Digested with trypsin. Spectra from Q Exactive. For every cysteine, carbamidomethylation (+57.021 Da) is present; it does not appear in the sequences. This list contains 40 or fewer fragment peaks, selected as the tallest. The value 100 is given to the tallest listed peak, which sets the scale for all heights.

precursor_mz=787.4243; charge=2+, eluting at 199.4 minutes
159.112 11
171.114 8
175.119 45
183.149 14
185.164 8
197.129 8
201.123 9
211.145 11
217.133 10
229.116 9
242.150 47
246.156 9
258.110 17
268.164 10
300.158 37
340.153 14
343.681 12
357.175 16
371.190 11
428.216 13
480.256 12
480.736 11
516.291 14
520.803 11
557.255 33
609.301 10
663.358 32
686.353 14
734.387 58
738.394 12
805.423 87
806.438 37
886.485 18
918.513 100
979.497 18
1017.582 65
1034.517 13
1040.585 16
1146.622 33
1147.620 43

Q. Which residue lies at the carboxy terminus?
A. Arginine (R).

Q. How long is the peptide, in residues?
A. The peptide is 15 residues long.

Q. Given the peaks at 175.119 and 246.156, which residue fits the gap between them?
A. The spacing of 71.037 matches alanine (A), whose residue mass is 71.037.

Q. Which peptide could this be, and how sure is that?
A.
1. ADIQEVIAAFAQAAR 0.90

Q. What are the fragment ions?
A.
175.119,y1
201.123,internal DI-CO
229.116,internal DI
242.150,internal IQ
246.156,y2
258.110,internal QE
300.158,b3
357.175,internal DIQ
371.190,internal IQE
428.216,b4
516.291,y5
557.255,b5
663.358,y6
734.387,y7
805.423,y8
918.513,y9
1017.582,y10
1146.622,y11
1147.620,y11 13C

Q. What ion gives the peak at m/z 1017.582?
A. The signal at m/z 1017.582 is annotated y10: the last 10 residues (VIAAFAQAAR), charge 1+.